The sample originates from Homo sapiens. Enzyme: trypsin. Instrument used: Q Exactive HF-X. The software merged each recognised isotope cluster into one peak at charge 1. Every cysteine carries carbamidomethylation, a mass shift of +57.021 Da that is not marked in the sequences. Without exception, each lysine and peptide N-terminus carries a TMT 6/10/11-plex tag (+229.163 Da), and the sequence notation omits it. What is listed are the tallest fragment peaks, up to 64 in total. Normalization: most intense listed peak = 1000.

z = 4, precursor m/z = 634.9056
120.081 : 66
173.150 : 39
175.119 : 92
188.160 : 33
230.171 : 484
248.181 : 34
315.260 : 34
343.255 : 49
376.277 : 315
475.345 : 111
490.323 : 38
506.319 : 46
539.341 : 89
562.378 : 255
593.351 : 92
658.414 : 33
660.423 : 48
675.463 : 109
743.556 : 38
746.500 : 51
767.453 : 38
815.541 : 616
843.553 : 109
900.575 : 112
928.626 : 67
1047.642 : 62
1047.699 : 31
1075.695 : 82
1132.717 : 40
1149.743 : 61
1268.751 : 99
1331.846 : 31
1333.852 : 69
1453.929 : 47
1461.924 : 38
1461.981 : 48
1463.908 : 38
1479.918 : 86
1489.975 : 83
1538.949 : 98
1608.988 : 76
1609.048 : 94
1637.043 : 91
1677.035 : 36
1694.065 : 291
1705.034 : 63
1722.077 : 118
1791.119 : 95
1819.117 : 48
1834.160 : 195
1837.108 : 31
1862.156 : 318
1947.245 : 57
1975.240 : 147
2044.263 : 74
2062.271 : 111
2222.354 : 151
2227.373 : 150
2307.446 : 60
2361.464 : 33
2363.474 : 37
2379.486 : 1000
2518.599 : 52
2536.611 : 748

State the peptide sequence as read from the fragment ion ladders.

The precursor m/z of 634.9056 at charge 4+ translates to a neutral mass of 2535.593 Da.

Start at 19.018 (water plus a proton) and follow the y series from the C-terminus:
y1 376.277: +357.259 = K(+229.16)
y2 475.345: +99.068 = V
y3 562.378: +87.033 = S
y4 675.463: +113.085 = L/I
y5 746.500: +71.037 = A
y6 843.553: +97.053 = P
y7 900.575: +57.022 = G
y8 1047.642: +147.067 = F
y10 1461.924: +414.282 = a gap that fits G + K(+229.16) (order open)
y11 1608.988: +147.064 = F
y12 1722.077: +113.089 = L/I
y13 1837.108: +115.031 = D
Taking the last y ion from MH+ leaves 699.49 = a gap that fits K(+229.16) + L/I, after taking off the terminal +229.16 (order open)

The b ions, taken from the N-terminus, build up from a proton (1.007):
b1 343.255: +342.248 = L/I with the terminal +229.16
b3 815.541: +472.286 = a gap that fits D + K(+229.16) (order open)
b4 928.626: +113.085 = L/I
b5 1075.695: +147.069 = F
b6 1132.717: +57.022 = G
b7 1489.975: +357.258 = K(+229.16)
b8 1637.043: +147.068 = F
b9 1694.065: +57.022 = G
b10 1791.119: +97.054 = P
b11 1862.156: +71.037 = A
b12 1975.240: +113.084 = L/I
b13 2062.271: +87.031 = S
What remains between the final b ion and the whole peptide (MH+, less water)? 456.32 = a gap that fits K(+229.16) + V (order open)

b 343.255 plus y 1837.108 differs from the neutral mass plus two protons by 357.24 = K(+229.16)

The matching peptide is LKDLFGKFGPALSVK; 2535.596 Da is its calculated mass. The mass differences alone cannot distinguish L from I.

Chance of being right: 0.99
Annotated peaks: 376.277 -> y1, 475.345 -> y2, 562.378 -> y3, 675.463 -> y4, 746.500 -> y5, 843.553 -> y6, 900.575 -> y7, 1047.642 -> y8, 1461.924 -> y10, 1608.988 -> y11, 1722.077 -> y12, 1837.108 -> y13, 343.255 -> b1, 815.541 -> b3, 928.626 -> b4, 1075.695 -> b5, 1132.717 -> b6, 1489.975 -> b7, 1637.043 -> b8, 1694.065 -> b9, 1791.119 -> b10, 1862.156 -> b11, 1975.240 -> b12, 2062.271 -> b13, 1677.035 -> b9-NH3, 2044.263 -> b13-H2O, 315.260 -> a1, 1047.699 -> a5, 1461.981 -> a7, 1609.048 -> a8, 1834.160 -> a11, 1947.245 -> a12, 2536.611 -> prec, 120.081 -> imm(F), 230.171 -> cleaved tag